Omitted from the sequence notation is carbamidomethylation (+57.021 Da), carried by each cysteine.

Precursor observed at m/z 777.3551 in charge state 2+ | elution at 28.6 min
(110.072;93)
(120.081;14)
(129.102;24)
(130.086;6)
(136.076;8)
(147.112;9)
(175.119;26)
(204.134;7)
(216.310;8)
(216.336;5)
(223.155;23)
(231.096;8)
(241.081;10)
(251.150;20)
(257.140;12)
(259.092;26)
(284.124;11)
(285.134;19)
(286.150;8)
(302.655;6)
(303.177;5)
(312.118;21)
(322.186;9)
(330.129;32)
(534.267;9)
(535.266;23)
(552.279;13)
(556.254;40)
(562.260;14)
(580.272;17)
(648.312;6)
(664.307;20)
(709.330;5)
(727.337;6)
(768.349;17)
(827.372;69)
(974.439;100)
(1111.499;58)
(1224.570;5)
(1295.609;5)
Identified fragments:
- y1 +R, 175.119
- y2 +Q, 303.177
- y4 +TM, 535.266
- y5 +E, 664.307
- y6 +Y, 827.372
- y7 +F, 974.439
- y8 +H, 1111.499
- y8++, 556.254
- y9 +L, 1224.570
- y10 +A, 1295.609
- y10++, 648.312
- b2 +EE, 259.092
- b3 +A, 330.129
- b5 +LH, 580.272
- b6 +F, 727.337
- y2-NH3, 286.150
- b2-H2O, 241.081
- b3-H2O, 312.118
- b5-H2O, 562.260
- b6-H2O, 709.330
- a2, 231.096
- a5, 552.279
- precursor-H2O++, 768.349
- internal LH-CO, 223.155
- internal LH, 251.150
- internal HF-CO, 257.140
- internal HF, 285.134
- internal ALH, 322.186
- immonium H, 110.072
- immonium F, 120.081
- immonium Y, 136.076
Interpretation: EEALHFYETMQR
Probability correct: 0.99
Molecular formula: C68H100N18O22S
Monoisotopic mass: 1552.6980 Da
Bonds covered: 9 of 11
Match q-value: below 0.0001
From protein: Pyruvate dehydrogenase E1 component subunit alpha (A0A068Y8I5)

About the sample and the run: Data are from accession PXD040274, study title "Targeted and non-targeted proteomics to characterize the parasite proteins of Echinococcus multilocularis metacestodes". Organism of origin: Echinococcus multilocularis. Conditions of this sample: material: metacestode vesicle tissue; method: nanoLC C18, Q Exactive, data-dependent label-free. Peptides were generated by digestion with trypsin. These are HCD spectra.